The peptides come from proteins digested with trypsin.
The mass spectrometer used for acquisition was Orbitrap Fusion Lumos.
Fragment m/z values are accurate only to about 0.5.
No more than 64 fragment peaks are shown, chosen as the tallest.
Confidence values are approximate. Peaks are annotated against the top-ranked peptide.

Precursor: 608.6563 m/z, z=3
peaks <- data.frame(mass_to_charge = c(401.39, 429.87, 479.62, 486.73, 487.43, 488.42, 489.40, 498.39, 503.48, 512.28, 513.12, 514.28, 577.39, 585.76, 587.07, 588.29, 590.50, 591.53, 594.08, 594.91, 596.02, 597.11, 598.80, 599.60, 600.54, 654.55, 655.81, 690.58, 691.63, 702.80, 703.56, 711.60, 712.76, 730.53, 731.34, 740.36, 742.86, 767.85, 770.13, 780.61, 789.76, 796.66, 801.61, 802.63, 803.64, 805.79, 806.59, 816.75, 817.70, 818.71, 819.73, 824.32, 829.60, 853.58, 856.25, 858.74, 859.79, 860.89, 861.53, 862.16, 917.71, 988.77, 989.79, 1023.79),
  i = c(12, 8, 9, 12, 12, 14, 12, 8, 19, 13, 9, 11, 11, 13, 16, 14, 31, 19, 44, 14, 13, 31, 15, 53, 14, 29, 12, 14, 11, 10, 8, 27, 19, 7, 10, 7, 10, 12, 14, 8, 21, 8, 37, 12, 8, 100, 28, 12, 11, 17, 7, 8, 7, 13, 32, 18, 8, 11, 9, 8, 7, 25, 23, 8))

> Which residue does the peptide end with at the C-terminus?
Lysine, written K.

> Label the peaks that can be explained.
y(6) (654.55), y(7) +F (801.61), y(9)(2+) +TA (487.43), y(11)(2+) +SH (599.60), y(14)(2+) +DII (770.13), y(15)(2+) +A (805.79), y(16)(2+) +T (856.25), b(4) (401.39), b(10) (1023.79), y(11)-H2O(2+) (590.50), y(7)+i (802.63)

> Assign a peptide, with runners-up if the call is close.
LTADIISHTAFGSSYLK - near certain, 99%

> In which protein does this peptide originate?
Uncharacterized protein (SELMODRAFT_186869, D8TAG2), residues 208 to 224; the same sequence is also encoded elsewhere (other genes: 3).

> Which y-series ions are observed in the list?
y6, y7, y9, y11, y14, y15 and y16.

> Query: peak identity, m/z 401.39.
The peak at m/z 401.39 is b(4): the first 4 residues (LTAD), charge 1+.